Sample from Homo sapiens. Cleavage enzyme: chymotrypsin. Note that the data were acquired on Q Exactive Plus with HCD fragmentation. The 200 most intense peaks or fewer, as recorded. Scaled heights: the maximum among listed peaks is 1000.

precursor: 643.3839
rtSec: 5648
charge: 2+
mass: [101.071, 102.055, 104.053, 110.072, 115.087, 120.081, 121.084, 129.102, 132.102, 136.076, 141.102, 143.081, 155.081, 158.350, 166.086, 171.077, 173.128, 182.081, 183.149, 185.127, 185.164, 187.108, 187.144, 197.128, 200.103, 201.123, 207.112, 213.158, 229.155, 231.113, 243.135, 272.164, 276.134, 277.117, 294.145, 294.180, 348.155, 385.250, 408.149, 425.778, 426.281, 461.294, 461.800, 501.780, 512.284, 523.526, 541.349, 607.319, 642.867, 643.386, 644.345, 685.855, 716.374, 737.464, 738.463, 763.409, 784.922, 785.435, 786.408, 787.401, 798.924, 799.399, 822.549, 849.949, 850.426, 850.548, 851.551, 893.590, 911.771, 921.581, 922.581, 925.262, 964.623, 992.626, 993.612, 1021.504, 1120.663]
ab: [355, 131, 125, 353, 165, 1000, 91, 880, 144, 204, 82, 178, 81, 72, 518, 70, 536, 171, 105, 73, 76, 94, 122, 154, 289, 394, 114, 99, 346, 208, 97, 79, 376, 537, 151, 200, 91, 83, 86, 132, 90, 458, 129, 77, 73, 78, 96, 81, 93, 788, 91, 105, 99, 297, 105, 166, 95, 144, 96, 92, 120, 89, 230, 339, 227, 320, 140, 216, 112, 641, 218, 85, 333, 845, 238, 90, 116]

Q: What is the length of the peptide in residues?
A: Length: 12 residues.

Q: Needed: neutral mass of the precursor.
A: The expression (m/z − 1.00728) × 2 evaluates to 1284.753 Da.

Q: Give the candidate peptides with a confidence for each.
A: SLALRPVIAAQF
Match confidence: 0.99

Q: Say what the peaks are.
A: 101.071 [Imm-Q]; 115.087 [internal AA-CO]; 120.081 [Imm-F]; 121.084 [Imm-F 13C]; 143.081 [internal AA]; 166.086 [y1]; 173.128 [a2]; 185.127 [internal LA]; 185.164 [internal VI-CO]; 197.128 [internal PV]; 200.103 [internal AQ]; 201.123 [b2]; 213.158 [internal VI]; 272.164 [b3]; 276.134 [y2-H2O]; 277.117 [y2-NH3]; 294.145 [y2]; 348.155 [y3-NH3]; 385.250 [b4]; 425.778 [b8^2+]; 426.281 [b8^2+ 13C]; 461.294 [b9^2+]; 461.800 [b9^2+ 13C]; 541.349 [b5]; 643.386 [precursor^2+]; 737.464 [b7]; 738.463 [b7 13C]; 822.549 [a8]; 850.548 [b8]; 851.551 [b8 13C]; 893.590 [a9]; 921.581 [b9]; 922.581 [b9 13C]; 964.623 [a10]; 992.626 [b10]; 1120.663 [b11]

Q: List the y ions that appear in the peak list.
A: y1 and y2.